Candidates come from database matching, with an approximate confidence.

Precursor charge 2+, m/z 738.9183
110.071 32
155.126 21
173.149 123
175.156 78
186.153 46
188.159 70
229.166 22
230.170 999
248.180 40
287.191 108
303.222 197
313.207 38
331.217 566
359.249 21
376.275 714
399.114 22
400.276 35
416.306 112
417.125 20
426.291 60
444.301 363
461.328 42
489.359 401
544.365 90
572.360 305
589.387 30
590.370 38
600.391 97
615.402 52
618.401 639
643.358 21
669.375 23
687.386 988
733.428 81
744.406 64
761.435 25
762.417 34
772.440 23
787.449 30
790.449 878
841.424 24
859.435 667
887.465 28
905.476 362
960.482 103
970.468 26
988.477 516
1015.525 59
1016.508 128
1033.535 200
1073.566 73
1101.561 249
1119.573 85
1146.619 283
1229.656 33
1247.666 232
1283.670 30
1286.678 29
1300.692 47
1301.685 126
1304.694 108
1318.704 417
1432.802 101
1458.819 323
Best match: (tmt)-TLQDGDEIK(tmt)
Probability correct: 0.99
Not ruled out: none
Modified residues: a TMT 6/10/11-plex tag on the N-terminus and a TMT 6/10/11-plex tag on K9; Chemical formula: C58[13C]8H111N13[15N]2O22; Calculated mass: 1475.8237 Da; Matched intensity: 79%; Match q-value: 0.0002; Observed mass: 1475.822 Da; Order not fixed by the main ion series: none
Annotation: intact tag 230.17, a1 303.22, b1 331.22, y1-NH3 359.25, y1 376.28, a2 416.31, internal DGDE 417.13, b2-H2O 426.29, b2 444.30, y2 489.36, a3 544.37, b3 572.36, y3-H2O 600.39, y3 618.40, b4-H2O 669.38, b4 687.39, y4 733.43, b5 744.41, y5-H2O 772.44, y5 790.45, b6-H2O 841.42, b6 859.44, y6-H2O 887.47, y6 905.48, a7 960.48, b7-H2O 970.47, b7 988.48, y7-H2O 1015.53, y7-NH3 1016.51, y7 1033.54, a8 1073.57, b8 1101.56, y8 1146.62

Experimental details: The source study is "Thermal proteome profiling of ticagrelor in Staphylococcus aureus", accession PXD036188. Species of origin: Staphylococcus aureus. Experimental condition: tmt mix: ticagrelor doses and temperatures (2D thermal proteome profiling). Enzymatic digestion was performed using trypsin. Spectra from Q Exactive.